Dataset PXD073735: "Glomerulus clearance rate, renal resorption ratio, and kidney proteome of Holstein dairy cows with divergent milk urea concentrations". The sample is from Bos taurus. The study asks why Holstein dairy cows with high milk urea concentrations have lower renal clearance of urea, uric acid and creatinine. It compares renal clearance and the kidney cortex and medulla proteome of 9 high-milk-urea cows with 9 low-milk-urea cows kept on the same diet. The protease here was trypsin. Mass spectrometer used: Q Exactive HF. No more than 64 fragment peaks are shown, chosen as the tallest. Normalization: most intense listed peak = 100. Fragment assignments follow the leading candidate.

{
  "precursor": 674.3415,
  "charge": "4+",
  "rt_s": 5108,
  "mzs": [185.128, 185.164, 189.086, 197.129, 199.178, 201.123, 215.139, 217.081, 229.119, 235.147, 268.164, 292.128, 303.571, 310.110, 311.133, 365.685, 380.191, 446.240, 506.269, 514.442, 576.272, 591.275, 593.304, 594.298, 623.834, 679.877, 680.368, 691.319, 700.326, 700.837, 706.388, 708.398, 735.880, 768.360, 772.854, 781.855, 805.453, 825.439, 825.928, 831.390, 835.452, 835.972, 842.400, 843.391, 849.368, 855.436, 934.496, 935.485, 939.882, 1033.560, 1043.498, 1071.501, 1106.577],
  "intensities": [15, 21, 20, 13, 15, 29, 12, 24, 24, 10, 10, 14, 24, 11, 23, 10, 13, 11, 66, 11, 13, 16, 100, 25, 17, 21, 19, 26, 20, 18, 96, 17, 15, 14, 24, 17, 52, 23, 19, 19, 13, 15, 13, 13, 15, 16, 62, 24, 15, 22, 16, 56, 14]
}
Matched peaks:
y4+	506.269
y5+	593.304
y6+	706.388
y7+	805.453
y8+	934.496
y9+	1033.560
b2+	217.081
b8+	843.391
b10+	1071.501
b14++	700.326
b15++	781.855
b16++	831.390
y5-NH3+	576.272
b14-H2O++	691.319
b15-H2O++	772.854
a2+	189.086
IS internal	201.123
DI internal	229.119
GSF internal	292.128
PSGSYV internal	591.275
Ranking:
* TDGSFVVHDIPSGSYVVEVISPAYR [90%]
PTMs: none | Theoretical neutral mass: 2693.3337 Da | Precursor error: +1.2 ppm | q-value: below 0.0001 | From protein: Endoplasmic reticulum membrane protein complex subunit 7 (EMC7, A5PJA8) | Species: Bos taurus | Observed mass: 2693.337 Da | Order not fixed by the main ion series: T1-D2, G3-H8, D9-I10, P11-S14, P22-R25